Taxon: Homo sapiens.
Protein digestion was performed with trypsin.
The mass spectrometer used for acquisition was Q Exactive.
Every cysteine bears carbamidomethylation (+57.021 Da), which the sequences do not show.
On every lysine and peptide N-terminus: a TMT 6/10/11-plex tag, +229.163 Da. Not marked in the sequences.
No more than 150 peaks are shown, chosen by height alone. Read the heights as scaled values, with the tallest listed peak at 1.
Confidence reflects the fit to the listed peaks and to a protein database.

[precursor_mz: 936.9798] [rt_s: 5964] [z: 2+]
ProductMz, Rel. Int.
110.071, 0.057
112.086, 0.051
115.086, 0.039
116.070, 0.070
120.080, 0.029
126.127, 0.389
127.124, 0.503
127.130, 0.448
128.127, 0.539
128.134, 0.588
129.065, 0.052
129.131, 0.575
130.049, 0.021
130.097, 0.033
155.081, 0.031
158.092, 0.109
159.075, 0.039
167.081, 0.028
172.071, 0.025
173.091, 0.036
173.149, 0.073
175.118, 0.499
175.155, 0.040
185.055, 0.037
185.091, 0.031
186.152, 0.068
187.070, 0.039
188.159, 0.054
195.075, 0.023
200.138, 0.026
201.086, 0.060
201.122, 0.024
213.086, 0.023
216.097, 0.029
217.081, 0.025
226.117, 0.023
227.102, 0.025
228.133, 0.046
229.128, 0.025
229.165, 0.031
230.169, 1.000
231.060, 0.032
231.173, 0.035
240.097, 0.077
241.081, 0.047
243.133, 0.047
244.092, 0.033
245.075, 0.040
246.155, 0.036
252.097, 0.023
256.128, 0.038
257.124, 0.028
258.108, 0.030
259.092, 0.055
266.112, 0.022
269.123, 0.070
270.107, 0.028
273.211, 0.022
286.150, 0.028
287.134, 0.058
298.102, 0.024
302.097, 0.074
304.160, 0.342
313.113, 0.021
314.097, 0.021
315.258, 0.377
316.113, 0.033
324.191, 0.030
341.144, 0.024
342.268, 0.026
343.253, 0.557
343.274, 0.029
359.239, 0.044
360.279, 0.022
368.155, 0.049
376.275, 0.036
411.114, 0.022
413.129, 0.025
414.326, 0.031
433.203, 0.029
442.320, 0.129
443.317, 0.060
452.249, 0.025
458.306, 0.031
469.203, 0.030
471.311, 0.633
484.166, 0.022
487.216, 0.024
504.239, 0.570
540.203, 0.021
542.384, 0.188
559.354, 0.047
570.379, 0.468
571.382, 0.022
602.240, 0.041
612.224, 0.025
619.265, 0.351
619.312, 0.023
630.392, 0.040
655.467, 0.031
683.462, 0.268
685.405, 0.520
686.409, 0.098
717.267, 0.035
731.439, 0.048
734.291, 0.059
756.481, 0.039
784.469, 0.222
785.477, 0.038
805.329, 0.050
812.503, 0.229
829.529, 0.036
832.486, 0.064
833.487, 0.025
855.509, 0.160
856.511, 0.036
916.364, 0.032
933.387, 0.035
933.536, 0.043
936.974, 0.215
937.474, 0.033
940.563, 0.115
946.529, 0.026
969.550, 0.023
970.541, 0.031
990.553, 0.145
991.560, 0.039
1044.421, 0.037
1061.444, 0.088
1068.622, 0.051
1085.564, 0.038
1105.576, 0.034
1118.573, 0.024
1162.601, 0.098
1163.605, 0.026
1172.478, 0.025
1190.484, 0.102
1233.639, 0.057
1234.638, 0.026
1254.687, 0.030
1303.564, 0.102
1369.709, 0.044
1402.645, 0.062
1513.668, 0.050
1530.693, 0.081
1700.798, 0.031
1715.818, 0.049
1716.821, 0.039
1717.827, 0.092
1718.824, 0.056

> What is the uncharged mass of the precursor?
Subtract 1.00728 from the m/z and multiply the result by 2: 1871.945 Da.

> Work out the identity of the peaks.
immonium R-NH3 112.086
tag reporter 126.127
tag reporter 127.124
tag reporter 127.130
tag reporter 128.127
tag reporter 128.134
tag reporter 129.131
y1-NH3 158.092
internal AD-CO 159.075
internal AE-CO 173.091
y1 175.118
internal AD 187.070
internal QV-CO 200.138
internal AE 201.086
internal QV 228.133
internal QQ-CO 229.128
tag ion 230.169
internal DD 231.060
tag ion isotope 231.173
internal EE-H2O 241.081
internal LQ(deam) 243.133
internal QQ 257.124
internal Q(deam)Q 258.108
internal EE 259.092
y2-H2O 286.150
y2-NH3 287.134
internal DAE-H2O 298.102
internal ADD 302.097
y2 304.160
a1 315.258
internal DAE 316.113
b1 343.253
y3 433.203
a2 443.317
b2 471.311
y4-NH3 487.216
y4 504.239
a3 542.384
b3 570.379
b3 isotope 571.382
y5-NH3 602.240
y5 619.265
a4 655.467
b4 683.462
y6-NH3 717.267
y6 734.291
y7 805.329
b5 812.503
y8-NH3 916.364
y8 933.387
parent(2+) 936.974
parent(2+) isotope 937.474
b6 940.563
y9-NH3 1044.421
y9 1061.444
b7 1068.622
y10-H2O 1172.478
y10 1190.484
b9 1254.687
y11 1303.564
b10 1369.709
y12 1402.645
y13-NH3 1513.668
y13 1530.693

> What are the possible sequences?
IQVLQ(deam)QQADDAEER
Confidence: 99%

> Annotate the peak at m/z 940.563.
The ion b6 gives the peak at m/z 940.563; it corresponds to the first 6 residues (IQVLQQ), charge 1+.

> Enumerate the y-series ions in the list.
y1, y2, y3, y4, y5, y6, y7, y8, y9, y10, y11, y12 and y13.

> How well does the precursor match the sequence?
Theoretical m/z 936.9787; mass error +1.2 ppm.